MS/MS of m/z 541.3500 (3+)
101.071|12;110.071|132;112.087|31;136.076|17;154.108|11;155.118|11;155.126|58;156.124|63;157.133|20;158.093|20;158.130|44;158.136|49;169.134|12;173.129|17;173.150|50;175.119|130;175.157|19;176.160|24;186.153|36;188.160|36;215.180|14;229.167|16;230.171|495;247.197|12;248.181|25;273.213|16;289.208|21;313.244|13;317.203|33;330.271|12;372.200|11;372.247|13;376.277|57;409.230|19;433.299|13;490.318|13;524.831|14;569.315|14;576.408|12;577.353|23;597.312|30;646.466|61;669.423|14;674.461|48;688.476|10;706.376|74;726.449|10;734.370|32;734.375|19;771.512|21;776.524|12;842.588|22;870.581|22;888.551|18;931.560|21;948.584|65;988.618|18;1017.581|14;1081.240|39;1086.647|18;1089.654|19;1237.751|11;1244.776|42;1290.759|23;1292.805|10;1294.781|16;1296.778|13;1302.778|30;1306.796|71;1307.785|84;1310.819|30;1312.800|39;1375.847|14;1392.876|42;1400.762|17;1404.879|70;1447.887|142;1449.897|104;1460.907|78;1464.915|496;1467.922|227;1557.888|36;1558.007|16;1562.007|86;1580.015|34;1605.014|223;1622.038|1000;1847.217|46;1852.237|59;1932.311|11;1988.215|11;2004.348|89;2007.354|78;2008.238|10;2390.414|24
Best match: (+229.16)-SK(+229.16)PVYGK(+229.16)R - 0.90
Formula: C66[13C]12H131N16[15N]3O17
Calculated mass: 1621.0284 Da
Mass error: -0.1 ppm
Explained intensity: 36%
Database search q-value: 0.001
Source protein: Kynurenine--oxoglutarate transaminase 3 (KYAT3, Q6YP21)
Position in protein: 180-187
Taxon: Homo sapiens
Neutral mass: 1621.028 Da
Interpreted peaks: imm(R-NH3) at 112.09; imm(Y) at 136.08; y_1-NH3 at 158.09; y_1 at 175.12; tag ion at 230.17; a_1 at 289.21; b_1 at 317.20; a_2 at 646.47; b_2 at 674.46; b_3 at 771.51; a_4 at 842.59; b_4 at 870.58; y_6-NH3 at 931.56; y_6 at 948.58; p at 1622.04

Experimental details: The specimen is from Homo sapiens. The sample: strain: iPSC line with NKX2-1 GFP and SFTPC tdTomato reporters; material: iPSC-derived alveolar epithelial type 2 cells; genotype: doxycycline-inducible KRAS G12D in AAVS1; extract: whole proteome; tmt mix: doxycycline vs vehicle. Digestion protease: trypsin. Data acquired on Q Exactive HF-X. The peak lists were processed by MaxQuant, which moves fragments of known charge to their 1+ m/z.